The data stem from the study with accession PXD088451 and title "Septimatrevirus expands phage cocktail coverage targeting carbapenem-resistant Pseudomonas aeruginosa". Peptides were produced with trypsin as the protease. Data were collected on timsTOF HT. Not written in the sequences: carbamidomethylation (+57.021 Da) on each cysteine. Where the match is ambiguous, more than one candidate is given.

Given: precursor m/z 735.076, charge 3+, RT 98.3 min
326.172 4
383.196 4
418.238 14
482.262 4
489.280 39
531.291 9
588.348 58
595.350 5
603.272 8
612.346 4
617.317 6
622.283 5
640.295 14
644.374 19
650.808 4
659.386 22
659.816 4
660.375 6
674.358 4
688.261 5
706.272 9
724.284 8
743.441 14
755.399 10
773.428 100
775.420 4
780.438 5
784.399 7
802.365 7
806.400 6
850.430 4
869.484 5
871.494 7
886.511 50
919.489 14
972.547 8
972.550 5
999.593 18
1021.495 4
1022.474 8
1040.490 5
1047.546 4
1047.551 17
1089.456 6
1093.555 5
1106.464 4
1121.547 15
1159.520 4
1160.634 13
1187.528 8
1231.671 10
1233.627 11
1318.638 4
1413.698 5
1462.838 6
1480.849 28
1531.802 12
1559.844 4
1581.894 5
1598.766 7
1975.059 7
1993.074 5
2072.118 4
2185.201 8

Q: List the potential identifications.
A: LPPGSPQELQLATQVLDQLR - 0.99

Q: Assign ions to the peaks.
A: 531.291 = y4, 644.374 = y5, 743.441 = y6, 806.400 = b8, 871.494 = y7, 919.489 = b9, 972.547 = y8, 1047.546 = b10, 1160.634 = b11, 1231.671 = b12, 1559.844 = b15, 1975.059 = y18-H2O, 1993.074 = y18, 2072.118 = y19-H2O

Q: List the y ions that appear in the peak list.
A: y4, y5, y6, y7, y8 and y18.

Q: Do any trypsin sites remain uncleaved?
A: Missed cleavages: none.

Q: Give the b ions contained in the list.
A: b8, b9, b10, b11, b12 and b15.